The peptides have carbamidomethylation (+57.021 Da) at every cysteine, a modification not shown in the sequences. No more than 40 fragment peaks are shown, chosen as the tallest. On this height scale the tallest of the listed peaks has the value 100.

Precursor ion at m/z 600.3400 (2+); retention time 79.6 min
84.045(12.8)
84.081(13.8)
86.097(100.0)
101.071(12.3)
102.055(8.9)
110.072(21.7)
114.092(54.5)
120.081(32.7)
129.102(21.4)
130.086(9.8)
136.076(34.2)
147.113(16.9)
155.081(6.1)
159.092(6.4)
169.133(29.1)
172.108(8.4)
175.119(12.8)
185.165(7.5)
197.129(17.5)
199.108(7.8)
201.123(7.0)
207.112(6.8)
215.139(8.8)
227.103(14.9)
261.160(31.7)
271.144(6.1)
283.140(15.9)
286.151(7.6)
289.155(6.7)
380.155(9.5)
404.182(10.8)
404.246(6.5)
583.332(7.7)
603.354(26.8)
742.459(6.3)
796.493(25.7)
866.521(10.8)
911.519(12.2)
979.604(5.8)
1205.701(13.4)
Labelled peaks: 147.113 = y1 +K; 404.246 = y4 +GVT; 796.493 = y8; 911.519 = y9 +D; 289.155 = b2 +[Acetyl]-VF; 404.182 = b3 +D; 129.102 = y1-H2O; 130.086 = y1-NH3; 271.144 = b2-H2O; 114.092 = a1; 261.160 = a2; 84.081 = imm K-NH3; 120.081 = imm F
Top hit: [Acetyl]-VFDPVPVGVTK
Assignment confidence: 35%
Observed mass: 1198.665 Da

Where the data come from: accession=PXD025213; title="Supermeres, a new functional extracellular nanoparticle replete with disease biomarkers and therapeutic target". The sample was obtained from Homo sapiens. Enzymatic digestion was performed using trypsin. How were the spectra acquired? On Q Exactive Plus, using HCD.